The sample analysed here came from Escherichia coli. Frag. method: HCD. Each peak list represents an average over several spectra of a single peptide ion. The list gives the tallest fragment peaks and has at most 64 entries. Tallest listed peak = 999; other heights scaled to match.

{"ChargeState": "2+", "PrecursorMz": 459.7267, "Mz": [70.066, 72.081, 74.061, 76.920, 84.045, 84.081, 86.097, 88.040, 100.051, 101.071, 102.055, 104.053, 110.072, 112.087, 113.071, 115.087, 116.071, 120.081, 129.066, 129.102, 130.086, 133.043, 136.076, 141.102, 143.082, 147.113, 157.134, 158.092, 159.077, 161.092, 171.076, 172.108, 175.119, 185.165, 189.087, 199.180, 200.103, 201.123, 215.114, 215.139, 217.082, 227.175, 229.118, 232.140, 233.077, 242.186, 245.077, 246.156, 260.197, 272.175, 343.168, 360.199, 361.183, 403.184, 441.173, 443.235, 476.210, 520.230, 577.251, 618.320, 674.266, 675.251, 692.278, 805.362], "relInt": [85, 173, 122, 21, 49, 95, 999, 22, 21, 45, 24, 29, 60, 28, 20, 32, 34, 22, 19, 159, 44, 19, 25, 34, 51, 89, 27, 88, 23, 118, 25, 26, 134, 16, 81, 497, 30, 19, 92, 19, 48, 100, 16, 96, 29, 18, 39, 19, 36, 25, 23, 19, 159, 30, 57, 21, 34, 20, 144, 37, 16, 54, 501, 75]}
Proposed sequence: LLN(+0.98)GC(+57.02)NAR - 0.99
Calculated mass: 917.4389 Da | Share of listed intensity explained: 54% | Taxon: Escherichia coli
Ions assigned:
86.097 immonium L/I
112.087 immonium R-NH3
133.043 immonium C(cam)
158.092 y1-NH3+
175.119 y1+
199.180 a2+
201.123 LN(+0.98)-CO internal
227.175 b2+
229.118 LN(+0.98) internal
246.156 y2+
360.199 y3+
403.184 y7++
520.230 y4+
577.251 y5+
675.251 y6-NH3+
692.278 y6+
805.362 y7+